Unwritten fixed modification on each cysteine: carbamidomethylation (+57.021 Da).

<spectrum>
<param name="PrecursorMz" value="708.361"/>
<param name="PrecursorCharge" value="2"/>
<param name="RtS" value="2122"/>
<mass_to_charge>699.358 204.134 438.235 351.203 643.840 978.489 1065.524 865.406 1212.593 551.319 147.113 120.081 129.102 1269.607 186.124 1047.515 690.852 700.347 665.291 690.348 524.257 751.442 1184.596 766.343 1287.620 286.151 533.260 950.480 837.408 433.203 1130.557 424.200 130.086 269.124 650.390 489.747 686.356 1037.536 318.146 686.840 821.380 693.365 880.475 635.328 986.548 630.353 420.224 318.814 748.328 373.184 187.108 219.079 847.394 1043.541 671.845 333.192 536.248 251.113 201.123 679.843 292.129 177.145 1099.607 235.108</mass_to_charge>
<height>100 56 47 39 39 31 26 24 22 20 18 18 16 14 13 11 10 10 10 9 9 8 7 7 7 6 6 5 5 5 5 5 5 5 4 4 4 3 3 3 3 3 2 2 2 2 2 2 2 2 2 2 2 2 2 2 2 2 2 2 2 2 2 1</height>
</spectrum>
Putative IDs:
1. ERSYETVLSFGK (0.99)
PTMs: none
Molecular formula: C63H98N16O21
Matched intensity: 88%
Measured neutral mass: 1414.707 Da
Order not shown by the fragments: none
Matched peaks:
- 120.081: immonium F
- 129.102: y(1)-H2O
- 130.086: y(1)-NH3
- 147.113: y(1)
- 186.124: y(2)-H2O
- 187.108: y(2)-NH3
- 201.123: internal-TV
- 204.134: y(2)
- 235.108: internal-SF
- 269.124: b(2)-NH3
- 286.151: b(2)
- 292.129: internal-SFG
- 333.192: y(3)-H2O
- 351.203: y(3)
- 373.184: b(3)
- 420.224: y(4)-H2O
- 424.200: b(7)-H2O^2
- 433.203: b(7)^2
- 438.235: y(4)
- 489.747: b(8)^2
- 524.257: b(9)-H2O^2
- 533.260: b(9)^2
- 536.248: b(4)
- 551.319: y(5)
- 635.328: y(11)-NH3^2
- 643.840: y(11)^2
- 650.390: y(6)
- 665.291: b(5)
- 699.358: prec-H2O^2
- 748.328: b(6)-H2O
- 751.442: y(7)
- 766.343: b(6)
- 837.408: a(7)
- 847.394: b(7)-H2O
- 865.406: b(7)
- 880.475: y(8)
- 978.489: b(8)
- 1043.541: y(9)
- 1047.515: b(9)-H2O
- 1065.524: b(9)
- 1184.596: a(10)
- 1212.593: b(10)
- 1269.607: b(11)

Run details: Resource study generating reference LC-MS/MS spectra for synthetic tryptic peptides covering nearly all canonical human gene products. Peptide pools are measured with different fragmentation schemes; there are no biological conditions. The sample: run type: standard. Fragmentation | HCD. The peptides are synthetic standards.